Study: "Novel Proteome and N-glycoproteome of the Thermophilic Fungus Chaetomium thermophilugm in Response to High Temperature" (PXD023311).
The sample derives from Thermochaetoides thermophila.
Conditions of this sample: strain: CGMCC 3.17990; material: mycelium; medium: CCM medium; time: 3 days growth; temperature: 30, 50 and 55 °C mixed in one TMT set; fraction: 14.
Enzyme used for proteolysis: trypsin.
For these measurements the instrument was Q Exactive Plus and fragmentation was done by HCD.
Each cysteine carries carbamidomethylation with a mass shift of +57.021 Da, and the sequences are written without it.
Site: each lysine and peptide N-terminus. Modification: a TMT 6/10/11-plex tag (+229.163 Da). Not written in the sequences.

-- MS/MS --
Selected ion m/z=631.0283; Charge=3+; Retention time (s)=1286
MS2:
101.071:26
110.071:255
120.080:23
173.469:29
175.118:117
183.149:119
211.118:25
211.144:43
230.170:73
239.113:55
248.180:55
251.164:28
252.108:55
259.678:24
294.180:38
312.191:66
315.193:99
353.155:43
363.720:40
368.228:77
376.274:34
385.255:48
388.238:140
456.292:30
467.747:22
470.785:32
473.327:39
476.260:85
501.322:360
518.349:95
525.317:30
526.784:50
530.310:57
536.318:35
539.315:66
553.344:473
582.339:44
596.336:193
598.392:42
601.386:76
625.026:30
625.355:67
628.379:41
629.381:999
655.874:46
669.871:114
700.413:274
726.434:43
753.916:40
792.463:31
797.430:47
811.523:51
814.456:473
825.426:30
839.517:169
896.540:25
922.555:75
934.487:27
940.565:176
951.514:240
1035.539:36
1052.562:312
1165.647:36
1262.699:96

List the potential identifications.
SALQPITHNFPAPIR
ID confidence: 99%

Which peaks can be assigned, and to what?
- immonium Q, 101.071
- immonium H, 110.071
- immonium F, 120.080
- y1, 175.118
- internal PI-CO, 183.149
- internal TH-CO, 211.118
- internal PI, 211.144
- cleaved tag, 230.170
- internal TH, 239.113
- internal HN, 252.108
- internal PIT-H2O, 294.180
- internal PIT, 312.191
- internal THN, 353.155
- y3-NH3, 368.228
- y3, 385.255
- b2, 388.238
- y4, 456.292
- y8-NH3 2+, 467.747
- a3, 473.327
- y8 2+, 476.260
- b3, 501.322
- y9 2+, 526.784
- b8-H2O 2+, 530.310
- y5-NH3, 536.318
- b8 2+, 539.315
- y5, 553.344
- b9 2+, 596.336
- a4, 601.386
- parent-H2O 3+, 625.026
- parent-NH3 3+, 625.355
- b4, 629.381
- b10 2+, 669.871
- y6, 700.413
- b5, 726.434
- b12 2+, 753.916
- y7-NH3, 797.430
- a6, 811.523
- y7, 814.456
- b6, 839.517
- b7-H2O, 922.555
- y8-NH3, 934.487
- b7, 940.565
- y8, 951.514
- y9-NH3, 1035.539
- y9, 1052.562
- y10, 1165.647
- y11, 1262.699

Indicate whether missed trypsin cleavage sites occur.
Count: 0.

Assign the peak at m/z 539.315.
At m/z 539.315 the ion is b8 2+, which denotes the first 8 residues (SALQPITH), charge 2+.

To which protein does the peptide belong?
Mannose-P-dolichol utilization defect 1 protein homolog (CTHT_0058880, G0SCZ1, Chaetomium thermophilum), residues 7 to 21.